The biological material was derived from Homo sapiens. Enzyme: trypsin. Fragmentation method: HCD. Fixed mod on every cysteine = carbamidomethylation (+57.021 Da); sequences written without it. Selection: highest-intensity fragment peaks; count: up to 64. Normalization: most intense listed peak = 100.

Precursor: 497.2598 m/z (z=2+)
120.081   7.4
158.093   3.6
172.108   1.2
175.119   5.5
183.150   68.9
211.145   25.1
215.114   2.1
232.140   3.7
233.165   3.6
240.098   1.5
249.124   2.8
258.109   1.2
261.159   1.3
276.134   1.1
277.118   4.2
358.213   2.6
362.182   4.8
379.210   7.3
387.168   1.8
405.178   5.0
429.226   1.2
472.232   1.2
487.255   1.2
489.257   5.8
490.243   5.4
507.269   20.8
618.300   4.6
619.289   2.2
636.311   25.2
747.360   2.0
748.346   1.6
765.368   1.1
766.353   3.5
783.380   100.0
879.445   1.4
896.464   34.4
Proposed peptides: {"PLFEQFGR": "50%", "PIFEQFGR": "50%"}
Ion assignments for the first candidate: y6 at 783.380, a2 at 183.150, y7 at 896.464, y5 at 636.311, b2 at 211.145, y4 at 507.269, F immonium at 120.081, y3 at 379.210, y4-H2O at 489.257, y1 at 175.119, y4-NH3 at 490.243, int(FEQ) at 405.178, y3-NH3 at 362.182, y5-H2O at 618.300, int(FE) at 277.118, y2 at 232.140, y1-NH3 at 158.093, int(LF-CO) at 233.165, y6-NH3 at 766.353, int(FE-CO) at 249.124, b3 at 358.213, y5-NH3 at 619.289, y2-NH3 at 215.114, int(FEQ-H2O) at 387.168, int(EQ-H2O) at 240.098, y7-NH3 at 879.445, int(LF) at 261.159, int(EQ) at 258.109, b4 at 487.255, int(QF) at 276.134, y6-H2O at 765.368